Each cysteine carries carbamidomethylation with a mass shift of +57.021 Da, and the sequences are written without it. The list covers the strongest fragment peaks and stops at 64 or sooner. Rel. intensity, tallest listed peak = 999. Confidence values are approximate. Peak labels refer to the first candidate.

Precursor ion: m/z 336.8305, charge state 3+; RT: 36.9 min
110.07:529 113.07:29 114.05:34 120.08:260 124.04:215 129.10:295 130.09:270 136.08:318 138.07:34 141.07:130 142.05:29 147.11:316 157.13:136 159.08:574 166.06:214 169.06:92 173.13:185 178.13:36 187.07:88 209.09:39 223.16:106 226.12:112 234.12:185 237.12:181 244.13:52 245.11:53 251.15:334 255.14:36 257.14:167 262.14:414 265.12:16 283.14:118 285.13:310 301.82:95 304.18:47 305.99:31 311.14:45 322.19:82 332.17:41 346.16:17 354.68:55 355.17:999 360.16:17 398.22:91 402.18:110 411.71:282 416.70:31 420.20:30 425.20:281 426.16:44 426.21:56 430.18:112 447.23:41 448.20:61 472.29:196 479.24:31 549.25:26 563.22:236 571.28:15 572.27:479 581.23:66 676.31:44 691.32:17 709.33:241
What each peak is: 355.17 y5^2+, 159.08 a2, 110.07 imm H, 572.27 y4, 262.14 y2, 251.15 internal IH, 136.08 imm Y, 147.11 y1, 285.13 internal HF, 129.10 y1-H2O, 411.71 y6^2+, 425.20 y3, 130.09 y1-NH3, 120.08 imm F, 709.33 y5, 563.22 internal HFYN(deam), 257.14 internal HF-CO, 283.14 internal FY-CO, 223.16 internal IH-CO, 169.06 b2-H2O, 398.22 internal IHF, 187.07 b2, 322.19 internal AIH, 448.20 internal HFY, 245.11 y2-NH3, 244.13 y2-H2O, 311.14 internal FY, 426.16 internal FYN(deam), 447.23 y7^2+
ID: DAIHFYN(deam)K
Confidence in the match: 99%
Modified residues: deamidation on N7
Observed mass: 1007.470 Da

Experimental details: The analysed material came from Homo sapiens. Digest: trypsin. Fragment ions were generated by HCD.